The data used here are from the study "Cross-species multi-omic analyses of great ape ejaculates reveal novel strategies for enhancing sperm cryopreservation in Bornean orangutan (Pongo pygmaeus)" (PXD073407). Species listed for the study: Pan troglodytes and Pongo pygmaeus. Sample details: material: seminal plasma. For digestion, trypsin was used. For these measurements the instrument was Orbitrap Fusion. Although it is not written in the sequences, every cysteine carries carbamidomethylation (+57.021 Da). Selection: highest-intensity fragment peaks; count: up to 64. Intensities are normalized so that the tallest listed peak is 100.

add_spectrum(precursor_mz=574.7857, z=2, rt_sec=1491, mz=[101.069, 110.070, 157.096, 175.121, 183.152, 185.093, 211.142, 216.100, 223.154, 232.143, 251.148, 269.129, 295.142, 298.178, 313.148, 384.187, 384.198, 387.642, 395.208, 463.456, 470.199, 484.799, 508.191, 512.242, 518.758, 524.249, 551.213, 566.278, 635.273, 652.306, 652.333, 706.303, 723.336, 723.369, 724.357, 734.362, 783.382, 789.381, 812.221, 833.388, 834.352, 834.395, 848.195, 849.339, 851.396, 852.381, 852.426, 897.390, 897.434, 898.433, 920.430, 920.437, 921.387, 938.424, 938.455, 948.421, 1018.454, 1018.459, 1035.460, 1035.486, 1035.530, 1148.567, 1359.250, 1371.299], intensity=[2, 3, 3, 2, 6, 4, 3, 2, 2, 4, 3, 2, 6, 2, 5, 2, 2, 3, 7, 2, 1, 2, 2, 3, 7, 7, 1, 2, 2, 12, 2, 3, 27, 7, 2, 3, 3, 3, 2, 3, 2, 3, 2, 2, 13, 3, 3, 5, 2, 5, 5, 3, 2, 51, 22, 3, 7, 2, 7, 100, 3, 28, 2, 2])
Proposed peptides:
- IPSQAQEYGR (prob. 0.99)
Formula: C49H77N15O17
Bonds covered: 9 of 9
Source protein: Semenogelin-2 (SEMG2, Q5U7N4)
Observed mass: 1147.557 Da
Ions assigned:
y9+ 1035.486
y8+ 938.424
precursor+ 1148.567
y6+ 723.336
y7+ 851.396
y5+ 652.306
y4+ 524.249
y3+ 395.208
a2+ 183.152
y8-H2O+ 920.430
internal PS 185.093
y2+ 232.143
b2+ 211.142
y7-H2O+ 833.388
internal PS-CO 157.096
y6-NH3+ 706.303
y1+ 175.121
y5-NH3+ 635.273
internal PSQA 384.187
y9-NH3+ 1018.459
b3+ 298.178
precursor-NH3++ 566.278
internal SQ 216.100